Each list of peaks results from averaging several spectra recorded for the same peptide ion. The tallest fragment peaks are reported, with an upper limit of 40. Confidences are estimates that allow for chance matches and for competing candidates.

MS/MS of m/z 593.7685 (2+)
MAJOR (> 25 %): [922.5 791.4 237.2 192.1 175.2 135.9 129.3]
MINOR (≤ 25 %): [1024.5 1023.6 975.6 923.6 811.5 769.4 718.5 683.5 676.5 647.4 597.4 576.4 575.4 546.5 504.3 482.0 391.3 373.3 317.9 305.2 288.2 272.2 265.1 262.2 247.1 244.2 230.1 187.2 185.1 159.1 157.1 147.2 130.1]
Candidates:
* YTMDTALEDK (very strong)
Formula: C50H79N11O20S | Intensity explained: 45% | Bonds covered: 9 of 9 | Order taken from the database: none
What each peak is: 147.2 -> y1; 237.2 -> a2; 244.2 -> y2-H2O; 247.1 -> b2-H2O; 262.2 -> y2; 265.1 -> b2; 288.2 -> y5^2+; 373.3 -> y3-H2O; 391.3 -> y3; 504.3 -> y4; 575.4 -> y5; 676.5 -> y6; 683.5 -> b6; 791.4 -> y7; 922.5 -> y8; 923.6 -> y8 isotope; 1023.6 -> y9; 1024.5 -> y9 isotope

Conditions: Source organism: Zea mays. Which fragmentation method? HCD. Fragment tolerance: 0.5 m/z.